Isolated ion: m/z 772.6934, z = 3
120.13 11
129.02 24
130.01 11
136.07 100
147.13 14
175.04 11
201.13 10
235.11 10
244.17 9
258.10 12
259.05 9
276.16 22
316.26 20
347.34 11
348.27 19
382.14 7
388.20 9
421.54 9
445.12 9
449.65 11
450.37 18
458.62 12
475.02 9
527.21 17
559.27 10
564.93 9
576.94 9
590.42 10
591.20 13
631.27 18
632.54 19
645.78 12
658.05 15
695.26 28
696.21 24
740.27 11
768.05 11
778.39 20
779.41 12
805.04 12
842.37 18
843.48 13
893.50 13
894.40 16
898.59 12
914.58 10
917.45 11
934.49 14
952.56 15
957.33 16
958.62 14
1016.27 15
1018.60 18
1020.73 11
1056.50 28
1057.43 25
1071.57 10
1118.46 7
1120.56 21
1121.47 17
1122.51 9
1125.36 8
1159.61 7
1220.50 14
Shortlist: {"FQAQSLGTTYVYDFPEM[+15.9949]FR": "secure, 99%"}
Modifications: oxidation on M17
Calculated monoisotopic mass: 2315.0569 Da
Share of listed intensity explained: 32%
Bond coverage: 8 of 18
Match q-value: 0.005
Residues the ladder does not order: F1-Q2, A3-T9, Y10-V11, P15-E16, M17-F18
Assignments: y1 175.04, y3²⁺ 235.11, y5 695.26, y5²⁺ 348.27, y6 842.37, y7 957.33, y8 1120.56, b2 276.16, b9 934.49, b18²⁺ 1071.57, b2-H2O 258.10, F immonium 120.13, Y immonium 136.07, y8+i 1121.47

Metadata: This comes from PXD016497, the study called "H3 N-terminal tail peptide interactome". The sample comes from Xenopus laevis. Recorded for this sample: material: egg extract; extract: biotinylated H3.3 N-terminal tail peptide pull-down, streptavidin beads. The protease used was trypsin. The mass spectrometer used was Orbitrap Fusion, with HCD as the fragmentation method. Fragment m/z values are accurate only to about 0.5.